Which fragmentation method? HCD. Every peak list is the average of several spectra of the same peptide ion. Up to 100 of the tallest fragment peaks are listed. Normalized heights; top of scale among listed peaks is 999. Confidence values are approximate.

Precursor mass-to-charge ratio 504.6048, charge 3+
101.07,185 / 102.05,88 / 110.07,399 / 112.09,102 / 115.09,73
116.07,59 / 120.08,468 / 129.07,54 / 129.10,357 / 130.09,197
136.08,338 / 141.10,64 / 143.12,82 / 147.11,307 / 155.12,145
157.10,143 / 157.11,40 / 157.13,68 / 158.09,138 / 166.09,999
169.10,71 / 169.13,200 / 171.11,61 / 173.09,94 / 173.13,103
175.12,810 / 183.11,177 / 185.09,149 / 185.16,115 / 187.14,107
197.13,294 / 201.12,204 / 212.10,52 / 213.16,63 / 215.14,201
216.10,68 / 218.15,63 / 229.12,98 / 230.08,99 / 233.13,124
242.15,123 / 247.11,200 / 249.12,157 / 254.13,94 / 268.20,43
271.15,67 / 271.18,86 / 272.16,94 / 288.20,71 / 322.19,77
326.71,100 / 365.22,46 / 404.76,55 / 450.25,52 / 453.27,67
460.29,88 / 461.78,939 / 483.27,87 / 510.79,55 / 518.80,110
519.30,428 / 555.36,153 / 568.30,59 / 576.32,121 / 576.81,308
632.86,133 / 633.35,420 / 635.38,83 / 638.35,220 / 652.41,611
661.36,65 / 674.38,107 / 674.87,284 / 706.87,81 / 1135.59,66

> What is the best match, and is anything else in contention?
VM(+15.99)IDN(+0.98)NRPPAVLR [95%]; alternatively VM(+15.99)IDNN(+0.98)RPPAVLR [5%]

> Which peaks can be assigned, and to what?
ion	m/z
y8++	461.78
y1	175.12
y6	652.41
y9++	519.30
y11++	633.35
y10++	576.81
y12-CH4SO++	674.87
b2	247.11
b2-CH4SO	183.11
y5	555.36
y1-NH3	158.09
imm(R-NH3)	112.09
y6++	326.71
prec-CH4SO+++	483.27
y2-NH3	271.18
y12++	706.87
y2	288.20
y8-NH3++	453.27
y10-NH3	1135.59
y10-NH3++	568.30
y9-NH3++	510.79
y7++	404.76
int(PPAV)	365.22
y1-H2O	157.11

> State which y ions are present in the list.
y1, y2, y5, y6, y7, y8, y9, y10, y11 and y12.

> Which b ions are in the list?
b2.